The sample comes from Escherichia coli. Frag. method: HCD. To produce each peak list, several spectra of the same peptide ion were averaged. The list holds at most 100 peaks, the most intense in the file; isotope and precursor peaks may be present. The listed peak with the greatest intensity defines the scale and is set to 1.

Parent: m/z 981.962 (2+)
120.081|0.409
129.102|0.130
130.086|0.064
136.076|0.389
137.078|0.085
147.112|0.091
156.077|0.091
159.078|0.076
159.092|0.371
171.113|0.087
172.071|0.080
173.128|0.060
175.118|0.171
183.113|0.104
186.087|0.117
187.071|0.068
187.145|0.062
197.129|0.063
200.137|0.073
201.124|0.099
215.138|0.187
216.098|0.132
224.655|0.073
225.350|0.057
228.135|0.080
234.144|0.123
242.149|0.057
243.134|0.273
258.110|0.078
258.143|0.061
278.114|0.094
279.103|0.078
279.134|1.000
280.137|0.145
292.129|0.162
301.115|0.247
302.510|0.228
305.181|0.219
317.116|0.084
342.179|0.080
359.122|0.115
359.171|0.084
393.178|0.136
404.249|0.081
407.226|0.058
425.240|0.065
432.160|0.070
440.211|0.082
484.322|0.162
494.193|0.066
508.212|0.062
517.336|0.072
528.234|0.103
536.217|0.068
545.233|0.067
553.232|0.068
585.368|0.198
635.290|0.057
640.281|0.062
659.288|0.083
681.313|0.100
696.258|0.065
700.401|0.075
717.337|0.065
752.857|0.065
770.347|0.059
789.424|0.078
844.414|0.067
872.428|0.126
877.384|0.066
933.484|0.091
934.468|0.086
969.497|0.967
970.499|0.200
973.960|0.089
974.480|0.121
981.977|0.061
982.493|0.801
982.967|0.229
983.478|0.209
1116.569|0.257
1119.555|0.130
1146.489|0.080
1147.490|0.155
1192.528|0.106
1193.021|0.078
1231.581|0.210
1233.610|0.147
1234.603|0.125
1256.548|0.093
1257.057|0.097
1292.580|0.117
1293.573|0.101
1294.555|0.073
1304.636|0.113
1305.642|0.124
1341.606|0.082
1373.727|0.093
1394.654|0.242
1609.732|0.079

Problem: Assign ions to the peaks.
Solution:
  147.11 y1
  234.14 y2
  305.18 y3
  404.25 y4
  517.34 y5
  933.48 y8
  1119.56 y9
  1233.61 y10
  1304.64 y11
  172.07 b2
  301.12 b3
  432.16 b4
  659.29 b6
  129.10 y1-H2O
  130.09 y1-NH3
  159.09 W immonium
  1234.60 y10 M+1
  1305.64 y11 M+1

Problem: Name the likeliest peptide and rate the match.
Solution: NGEMNLANWC(cam)QQLVASK (confidence 99%)